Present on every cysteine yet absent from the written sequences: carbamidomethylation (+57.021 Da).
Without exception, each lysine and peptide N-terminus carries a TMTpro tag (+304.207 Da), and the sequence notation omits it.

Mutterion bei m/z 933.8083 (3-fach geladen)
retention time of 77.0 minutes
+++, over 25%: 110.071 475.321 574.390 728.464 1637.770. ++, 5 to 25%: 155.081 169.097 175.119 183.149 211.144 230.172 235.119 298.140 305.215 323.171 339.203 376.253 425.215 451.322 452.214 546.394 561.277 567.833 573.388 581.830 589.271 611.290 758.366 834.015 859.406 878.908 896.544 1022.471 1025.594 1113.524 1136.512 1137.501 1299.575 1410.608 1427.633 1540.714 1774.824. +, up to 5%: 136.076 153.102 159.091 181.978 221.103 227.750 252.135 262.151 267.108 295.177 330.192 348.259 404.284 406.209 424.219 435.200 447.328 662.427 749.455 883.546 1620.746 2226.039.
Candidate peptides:
1. AVVPGPAEHPLQYNYTFWYSR [99%]
Modifications: only the fixed ones; Elemental formula: C127[13C]7H188N30[15N]2O34; Mass error: -3.9 ppm; Matched intensity: 87%; Bond coverage: 18 of 20; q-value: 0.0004; Protein's organism: Homo sapiens; Observed mass: 2798.403 Da
Fragment matches: 110.071 immonium H; 136.076 immonium Y; 155.081 int(PG); 159.091 immonium W; 169.097 int(PA); 175.119 y1; 183.149 int(PL-CO); 211.144 int(PL); 235.119 int(HP); 252.135 int(PGP); 262.151 y2; 267.108 int(EH); 298.140 int(PAE); 305.215 whole tag; 323.171 int(PGPA); 339.203 int(PLQ); 348.259 a1; 376.253 b1; 425.215 y3; 435.200 int(TFW); 447.328 a2; 452.214 int(PGPAE); 475.321 b2; 546.394 a3; 574.390 b3; 581.830 b9 2+; 589.271 int(PGPAEH); 611.290 y4; 728.464 b5; 758.366 y5; 859.406 y6; 878.908 y13-H2O 2+; 896.544 b7; 1022.471 y7; 1025.594 b8; 1113.524 y18 2+; 1136.512 y8; 1299.575 y9; 1410.608 y10-NH3; 1427.633 y10; 1540.714 y11; 1620.746 y12-NH3; 1637.770 y12; 1774.824 y13; 2226.039 y18

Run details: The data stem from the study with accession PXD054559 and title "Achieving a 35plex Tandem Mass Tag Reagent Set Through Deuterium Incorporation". The material is from Homo sapiens. The protein sample was treated with trypsin for digestion. These are HCD spectra.